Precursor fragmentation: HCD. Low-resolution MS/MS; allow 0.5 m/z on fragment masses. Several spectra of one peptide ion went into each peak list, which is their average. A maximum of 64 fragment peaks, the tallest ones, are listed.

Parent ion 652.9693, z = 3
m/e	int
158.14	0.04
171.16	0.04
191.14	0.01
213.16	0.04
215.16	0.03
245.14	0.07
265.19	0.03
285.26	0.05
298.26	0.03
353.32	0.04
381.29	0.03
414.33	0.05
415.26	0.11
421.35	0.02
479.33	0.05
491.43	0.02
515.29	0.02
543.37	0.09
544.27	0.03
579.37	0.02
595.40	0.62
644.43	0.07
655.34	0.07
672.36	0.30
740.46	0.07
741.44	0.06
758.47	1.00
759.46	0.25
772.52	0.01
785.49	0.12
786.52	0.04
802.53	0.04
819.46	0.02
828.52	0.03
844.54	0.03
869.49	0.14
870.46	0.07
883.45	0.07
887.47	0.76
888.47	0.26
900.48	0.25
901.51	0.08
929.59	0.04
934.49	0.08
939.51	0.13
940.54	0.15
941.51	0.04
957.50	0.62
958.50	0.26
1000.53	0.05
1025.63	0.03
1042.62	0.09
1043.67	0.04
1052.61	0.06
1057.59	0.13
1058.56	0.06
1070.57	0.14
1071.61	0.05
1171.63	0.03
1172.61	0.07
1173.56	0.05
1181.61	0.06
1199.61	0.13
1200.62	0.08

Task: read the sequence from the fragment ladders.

With a charge of 3+, the precursor at m/z 652.9693 amounts to 1955.886 Da as a neutral molecule.

Starting from water plus a proton (19.018), the y series reads from the C-terminus:
y(n) 595.40: +576.38 = residues left unassigned
y(n) 758.47: +163.07 = Y
y(n) 887.47: +129.00 = E
y(n) 1000.53: +113.06 = L/I
y(n) 1057.59: +57.06 = G
y(n) 1172.61: +115.02 = D
Intact peptide (MH+) less the final y ion: 784.28 = residues left unassigned

In the b series, reading runs from the N-terminus and begins at a proton (1.007):
b2 285.26: +284.25 = a gap (could be F + H, or H + M(+15.99), or K/Q + R, in either order)
b4 543.37: +258.11 = possibly E + E
b5 672.36: +128.99 = E
b6 785.49: +113.13 = L/I
b7 900.48: +114.99 = D
b8 957.50: +57.02 = G
b9 1070.57: +113.07 = L/I
b10 1199.61: +129.04 = E

Result: <gap 284.25><gap 258.11>ELDGLEY<gap 576.38>, incomplete where a mass is shown. Read L as L or I.

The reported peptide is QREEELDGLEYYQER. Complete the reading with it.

284.25 = QR (calculated 284.160)
258.11 = EE (calculated 258.085)
576.38 = YQER (calculated 576.266)
Whole peptide: calculated 1955.886 Da, measured 1955.886.

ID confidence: 99%
Matched peaks: 158.14 = y1-NH3 | 285.26 = b2 | 298.26 = y4++ | 415.26 = y3-NH3 | 479.33 = b8++ | 515.29 = a4 | 543.37 = b4 | 544.27 = b4 M+1 | 595.40 = y4 | 655.34 = b5-NH3 | 672.36 = b5 | 740.46 = y5-H2O | 758.47 = y5 | 759.46 = y5 M+1 | 785.49 = b6 | 786.52 = b6 M+1 | 869.49 = y6-H2O | 887.47 = y6 | 888.47 = y6 M+1 | 900.48 = b7 | 901.51 = b7 M+1 | 939.51 = b8-H2O | 957.50 = b8 | 958.50 = b8 M+1 | 1000.53 = y7 | 1042.62 = a9 | 1052.61 = b9-H2O | 1057.59 = y8 | 1058.56 = y8 M+1 | 1070.57 = b9 | 1071.61 = b9 M+1 | 1172.61 = y9 | 1173.56 = y9 M+1 | 1181.61 = b10-H2O | 1199.61 = b10 | 1200.62 = b10 M+1